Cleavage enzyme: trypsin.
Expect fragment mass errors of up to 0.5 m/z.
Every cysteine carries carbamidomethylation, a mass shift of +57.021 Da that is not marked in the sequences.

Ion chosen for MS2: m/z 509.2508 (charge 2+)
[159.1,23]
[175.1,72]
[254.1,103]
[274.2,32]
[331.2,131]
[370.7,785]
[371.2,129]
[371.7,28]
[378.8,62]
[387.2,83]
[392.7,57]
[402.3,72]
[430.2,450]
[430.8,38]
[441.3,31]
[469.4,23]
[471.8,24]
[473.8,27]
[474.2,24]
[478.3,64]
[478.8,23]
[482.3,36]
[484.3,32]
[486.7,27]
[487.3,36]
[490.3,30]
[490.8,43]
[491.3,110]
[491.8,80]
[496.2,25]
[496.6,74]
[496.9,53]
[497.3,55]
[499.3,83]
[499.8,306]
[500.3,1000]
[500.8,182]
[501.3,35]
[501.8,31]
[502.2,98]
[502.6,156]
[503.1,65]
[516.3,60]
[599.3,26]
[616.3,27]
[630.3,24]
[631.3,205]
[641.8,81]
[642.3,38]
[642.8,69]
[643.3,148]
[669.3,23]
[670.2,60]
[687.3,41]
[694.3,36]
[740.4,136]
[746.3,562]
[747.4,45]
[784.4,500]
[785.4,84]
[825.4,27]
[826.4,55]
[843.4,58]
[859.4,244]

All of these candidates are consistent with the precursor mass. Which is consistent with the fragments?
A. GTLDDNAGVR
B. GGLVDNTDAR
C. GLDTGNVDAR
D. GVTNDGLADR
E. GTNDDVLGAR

Select A (GTLDDNAGVR). The number of matched b and y ions is 15 for A, 2 for B, 4 for C, 6 for D and 7 for E.

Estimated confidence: almost certain, 99%
Fragment matches:
- prec-H2O++, 500.3
- y7, 746.3
- y8++, 430.2
- y8, 859.4
- y6, 631.3
- y3, 331.2
- b3-H2O, 254.1
- b5, 502.2
- y5-NH3, 499.3
- b4, 387.2
- y1, 175.1
- y4, 402.3
- b7-NH3, 670.2
- y5, 516.3
- b9, 843.4
- b9-NH3, 826.4
- y7 M+1, 747.4
- b7, 687.3
- y2, 274.2
- b5-H2O, 484.3
- b6, 616.3
- b9-H2O, 825.4
- b6-NH3, 599.3
- a5, 474.2
- b7-H2O, 669.3
- b2, 159.1